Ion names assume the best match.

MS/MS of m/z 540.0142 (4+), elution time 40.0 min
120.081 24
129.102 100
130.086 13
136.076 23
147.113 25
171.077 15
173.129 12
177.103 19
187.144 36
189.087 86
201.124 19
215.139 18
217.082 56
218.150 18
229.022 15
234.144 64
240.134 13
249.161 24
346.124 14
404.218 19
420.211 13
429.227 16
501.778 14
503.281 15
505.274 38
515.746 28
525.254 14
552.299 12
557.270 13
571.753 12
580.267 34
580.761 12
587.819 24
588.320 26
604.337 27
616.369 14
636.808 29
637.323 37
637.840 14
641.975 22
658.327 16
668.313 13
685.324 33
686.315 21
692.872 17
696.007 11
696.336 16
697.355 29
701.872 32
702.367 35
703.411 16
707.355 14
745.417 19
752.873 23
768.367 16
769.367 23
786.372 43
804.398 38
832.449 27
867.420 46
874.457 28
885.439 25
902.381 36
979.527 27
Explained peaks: 147.113 = y_1 +K, 234.144 = y_2 +S, 420.211 = y_4 +AD, 557.270 = y_5 +H, 686.315 = y_6 +E, 902.381 = y_8 +SE, 515.746 = y_9^2 +K, 580.267 = y_10^2 +E, 636.808 = y_11^2 +L, 696.007 = y_18^3, 685.324 = b_6, 786.372 = b_7 +T, 885.439 = b_8 +V, 641.975 = b_17^3, 129.102 = y_1-H2O, 130.086 = y_1-NH3, 571.753 = y_10-NH3^2, 552.299 = b_5-H2O, 768.367 = b_7-H2O, 867.420 = b_8-H2O, 696.336 = y_18^3 isotope
Likeliest peptide: ANDRLDTVLEKSEEHADSK, probability 99%
Error: -3.2 ppm
From protein: Microtubule-associated protein 2 (MAP2, P11137)
Protein positions: 956-974
Precursor neutral mass: 2156.028 Da
Probably co-isolated: SEEVATKEELVADAK (3+, m/z 540.28): 217.082 = b_2, 218.150 = y_2, 346.124 = b_3, 404.218 = y_4, 503.281 = y_5, 616.369 = y_6, 874.457 = y_8

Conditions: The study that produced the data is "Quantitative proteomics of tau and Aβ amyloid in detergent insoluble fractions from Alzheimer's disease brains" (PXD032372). Source species: Homo sapiens. Sample conditions: material: frontal cortex; clinical group: Alzheimer's disease. The digestion used trypsin. The instrument was Orbitrap Eclipse, and the fragmentation method was HCD.